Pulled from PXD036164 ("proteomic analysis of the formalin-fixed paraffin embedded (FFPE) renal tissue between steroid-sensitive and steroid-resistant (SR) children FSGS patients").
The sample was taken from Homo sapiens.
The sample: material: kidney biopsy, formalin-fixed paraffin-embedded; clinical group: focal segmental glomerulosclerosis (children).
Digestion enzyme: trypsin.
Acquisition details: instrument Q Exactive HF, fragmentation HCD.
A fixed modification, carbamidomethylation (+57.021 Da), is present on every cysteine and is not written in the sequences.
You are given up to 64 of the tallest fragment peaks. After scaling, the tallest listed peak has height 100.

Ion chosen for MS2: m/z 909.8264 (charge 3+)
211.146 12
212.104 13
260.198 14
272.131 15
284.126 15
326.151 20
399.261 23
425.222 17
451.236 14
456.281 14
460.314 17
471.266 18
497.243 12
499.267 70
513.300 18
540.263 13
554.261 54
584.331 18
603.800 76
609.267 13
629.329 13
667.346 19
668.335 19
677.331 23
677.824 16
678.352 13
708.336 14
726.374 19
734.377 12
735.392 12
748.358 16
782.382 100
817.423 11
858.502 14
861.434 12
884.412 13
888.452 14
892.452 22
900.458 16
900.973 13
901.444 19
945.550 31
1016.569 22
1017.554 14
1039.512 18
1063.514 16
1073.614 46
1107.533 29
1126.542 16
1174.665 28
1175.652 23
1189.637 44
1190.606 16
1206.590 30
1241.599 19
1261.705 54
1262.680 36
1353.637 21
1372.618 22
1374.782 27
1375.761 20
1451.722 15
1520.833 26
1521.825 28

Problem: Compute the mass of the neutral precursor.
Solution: Take the m/z, subtract 1.00728, multiply what remains by 3, and you get 2726.457 Da.

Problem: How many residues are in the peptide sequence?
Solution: Its length is 27 residues.

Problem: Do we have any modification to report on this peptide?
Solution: None.

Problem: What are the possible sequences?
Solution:
* RDGGIPADPNNVFLSTGASDAIVTVLK	99%

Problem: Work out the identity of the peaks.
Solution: 260.198 = y(2), 460.314 = y(4), 945.550 = y(9), 1073.614 = y(11), 1174.665 = y(12), 1261.705 = y(13), 1374.782 = y(14), 1521.825 = y(15), 272.131 = b(2), 499.267 = b(5), 667.346 = b(7), 782.382 = b(8), 497.243 = b(10)++, 1107.533 = b(11), 554.261 = b(11)++, 1206.590 = b(12), 603.800 = b(12)++, 1353.637 = b(13), 677.331 = b(13)++, 861.434 = b(9)-H2O, 668.335 = b(13)-H2O++, 471.266 = a(5), 211.146 = int(IP), 212.104 = int(PN), 284.126 = int(PAD), 609.267 = int(PADPNN)

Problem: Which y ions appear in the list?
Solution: y2, y4, y9, y11, y12, y13, y14 and y15.

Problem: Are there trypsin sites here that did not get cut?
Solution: 1 (after R1).

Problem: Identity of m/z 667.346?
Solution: The identity of the m/z 667.346 peak is b(7): the first 7 residues (RDGGIPA), charge 1+.

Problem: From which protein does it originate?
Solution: Alanine aminotransferase 1 (GPT, P24298), residues 143 to 169.